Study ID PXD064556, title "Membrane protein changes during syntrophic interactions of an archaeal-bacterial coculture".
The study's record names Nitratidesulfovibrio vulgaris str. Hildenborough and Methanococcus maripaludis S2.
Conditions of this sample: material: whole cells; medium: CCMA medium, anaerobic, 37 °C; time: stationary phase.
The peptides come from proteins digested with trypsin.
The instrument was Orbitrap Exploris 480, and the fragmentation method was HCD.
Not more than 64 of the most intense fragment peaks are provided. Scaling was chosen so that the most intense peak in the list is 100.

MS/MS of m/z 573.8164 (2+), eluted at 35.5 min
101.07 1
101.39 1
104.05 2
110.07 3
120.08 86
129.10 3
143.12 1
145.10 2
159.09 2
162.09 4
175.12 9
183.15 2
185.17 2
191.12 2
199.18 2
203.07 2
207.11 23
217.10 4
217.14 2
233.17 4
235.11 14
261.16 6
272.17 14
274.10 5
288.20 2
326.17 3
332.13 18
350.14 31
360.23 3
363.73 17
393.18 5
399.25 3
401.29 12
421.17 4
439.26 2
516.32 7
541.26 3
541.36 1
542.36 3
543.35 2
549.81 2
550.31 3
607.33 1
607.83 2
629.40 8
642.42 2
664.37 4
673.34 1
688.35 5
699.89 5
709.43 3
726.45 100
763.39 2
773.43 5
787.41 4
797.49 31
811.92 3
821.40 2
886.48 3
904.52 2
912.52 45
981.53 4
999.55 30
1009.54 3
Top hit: FSDAPLDLLR [high, 99%]
Mods: none | Molecular formula: C52H83N13O16 | Error: +8.9 ppm | Backbone bonds with an ion: 9 of 9 | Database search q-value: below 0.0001 | Taxon: Nitratidesulfovibrio vulgaris
Assigned peaks:
101.07 1 ?
101.39 1 ?
104.05 2 ?
110.07 3 ?
120.08 86 immonium F
129.10 3 ?
143.12 1 ?
145.10 2 ?
159.09 2 ?
162.09 4 ?
175.12 9 y1
183.15 2 ?
185.17 2 ?
191.12 2 ?
199.18 2 ?
203.07 2 int SD
207.11 23 a2
217.10 4 b2-H2O
217.14 2 ?
233.17 4 ?
235.11 14 b2
261.16 6 ?
272.17 14 ?
274.10 5 int SDA
288.20 2 y2
326.17 3 int PLD
332.13 18 b3-H2O
350.14 31 b3
360.23 3 ?
363.73 17 y6++
393.18 5 a4
399.25 3 y7++
401.29 12 y3
421.17 4 b4
439.26 2 int PLDL
516.32 7 y4
541.26 3 ?
541.36 1 ?
542.36 3 ?
543.35 2 ?
549.81 2 ?
550.31 3 ?
607.33 1 ?
607.83 2 ?
629.40 8 y5
642.42 2 ?
664.37 4 ?
673.34 1 ?
688.35 5 ?
699.89 5 ?
709.43 3 y6-NH3
726.45 100 y6
763.39 2 ?
773.43 5 ?
787.41 4 ?
797.49 31 y7
811.92 3 ?
821.40 2 ?
886.48 3 ?
904.52 2 ?
912.52 45 y8
981.53 4 y9-H2O
999.55 30 y9
1009.54 3 ?
Probably co-isolated: FLVVFPGDPR, 2+, precursor 573.82. Ions: b2 261.16, y2 272.17, b3 360.23, y6 688.35, y7 787.41, y8 886.48